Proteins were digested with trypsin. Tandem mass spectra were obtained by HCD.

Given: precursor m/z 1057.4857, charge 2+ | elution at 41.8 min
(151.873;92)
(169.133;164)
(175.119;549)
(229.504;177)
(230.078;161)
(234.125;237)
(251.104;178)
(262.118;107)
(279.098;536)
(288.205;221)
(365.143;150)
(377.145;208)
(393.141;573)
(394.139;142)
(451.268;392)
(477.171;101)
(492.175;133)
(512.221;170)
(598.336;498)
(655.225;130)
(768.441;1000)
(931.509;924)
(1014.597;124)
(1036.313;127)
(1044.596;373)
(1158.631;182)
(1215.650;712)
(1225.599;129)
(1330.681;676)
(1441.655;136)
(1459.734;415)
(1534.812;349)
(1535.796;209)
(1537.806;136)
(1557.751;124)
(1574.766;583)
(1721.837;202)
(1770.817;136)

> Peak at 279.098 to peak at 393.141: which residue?
Gap: 114.043 | Match: asparagine (N) | Residue mass: 114.043

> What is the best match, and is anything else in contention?
YDNFDEDGNLYGLFYIR
How sure: firm
Alternative assignments: n/a

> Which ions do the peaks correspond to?
175.12 y1, 230.08 internal DN, 234.13 internal NF-CO, 251.10 a2, 262.12 internal NF, 279.10 b2, 288.21 y2, 365.14 a3, 377.15 internal DNF, 393.14 b3, 451.27 y3, 492.18 internal DNFD, 598.34 y4, 655.23 b5, 768.44 y6, 931.51 y7, 1044.60 y8, 1158.63 y9, 1215.65 y10, 1330.68 y11, 1459.73 y12, 1557.75 y13-NH3, 1574.77 y13, 1721.84 y14

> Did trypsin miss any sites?
The peptide contains none.

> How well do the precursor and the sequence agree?
Theoretical m/z = 1057.4787, thus error = +6.6 ppm.

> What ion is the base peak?
m/z: 768.441 | Ion: y6 | Description: the last 6 residues (GLFYIR), charge 1+

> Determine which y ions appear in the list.
y1, y2, y3, y4, y6, y7, y8, y9, y10, y11, y12, y13 and y14.